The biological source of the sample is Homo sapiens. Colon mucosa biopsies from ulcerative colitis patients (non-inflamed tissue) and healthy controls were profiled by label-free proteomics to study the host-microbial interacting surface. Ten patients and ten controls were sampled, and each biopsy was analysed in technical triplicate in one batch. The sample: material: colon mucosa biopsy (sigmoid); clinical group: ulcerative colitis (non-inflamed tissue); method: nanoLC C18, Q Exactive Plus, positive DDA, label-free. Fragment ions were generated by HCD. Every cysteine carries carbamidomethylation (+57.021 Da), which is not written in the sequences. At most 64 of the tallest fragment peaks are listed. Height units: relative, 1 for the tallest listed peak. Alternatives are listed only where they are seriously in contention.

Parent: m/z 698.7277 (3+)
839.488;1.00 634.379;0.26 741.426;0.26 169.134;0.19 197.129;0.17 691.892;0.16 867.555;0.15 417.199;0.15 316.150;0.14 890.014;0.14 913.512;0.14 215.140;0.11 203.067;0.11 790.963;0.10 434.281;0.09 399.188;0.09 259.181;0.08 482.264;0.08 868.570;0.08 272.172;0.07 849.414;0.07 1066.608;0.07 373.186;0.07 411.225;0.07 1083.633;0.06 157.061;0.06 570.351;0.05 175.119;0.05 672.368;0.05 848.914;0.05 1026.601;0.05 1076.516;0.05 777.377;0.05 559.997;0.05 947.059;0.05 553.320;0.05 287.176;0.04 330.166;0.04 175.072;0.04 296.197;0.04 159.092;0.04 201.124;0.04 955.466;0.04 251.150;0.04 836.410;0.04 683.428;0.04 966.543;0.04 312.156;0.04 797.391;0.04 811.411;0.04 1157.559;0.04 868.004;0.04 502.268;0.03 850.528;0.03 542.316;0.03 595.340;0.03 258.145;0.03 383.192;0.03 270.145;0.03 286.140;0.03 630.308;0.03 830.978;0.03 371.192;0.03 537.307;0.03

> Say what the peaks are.
  169.134 int(PV-CO)
  175.072 a2
  175.119 y1
  197.129 int(PV)
  203.067 b2
  215.140 int(LT)
  272.172 y2
  286.140 int(VDA)
  296.197 int(PVV)
  312.156 int(DLT-H2O)
  316.150 b3
  330.166 int(DLT)
  399.188 b4-H2O
  411.225 int(PVVD)
  417.199 b4
  434.281 y8^2
  482.264 int(PVVDA)
  542.316 y10^2
  553.320 y5-NH3
  570.351 y5
  634.379 y12^2
  683.428 y6
  691.892 y13^2
  741.426 y14^2
  790.963 y15^2
  830.978 y16-NH3^2
  839.488 y16^2
  850.528 y8-NH3
  867.555 y8
  890.014 y17^2
  1066.608 y10-NH3
  1083.633 y10

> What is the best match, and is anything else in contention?
  SDLTPVVDAITDALLAARPR	confident, 99%

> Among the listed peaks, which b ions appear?
b2, b3 and b4.

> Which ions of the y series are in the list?
y1, y2, y5, y6, y8, y10, y12, y13, y14, y15, y16 and y17.

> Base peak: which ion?
m/z: 839.488 | Ion: y16^2 | Description: the last 16 residues (PVVDAITDALLAARPR), charge 2+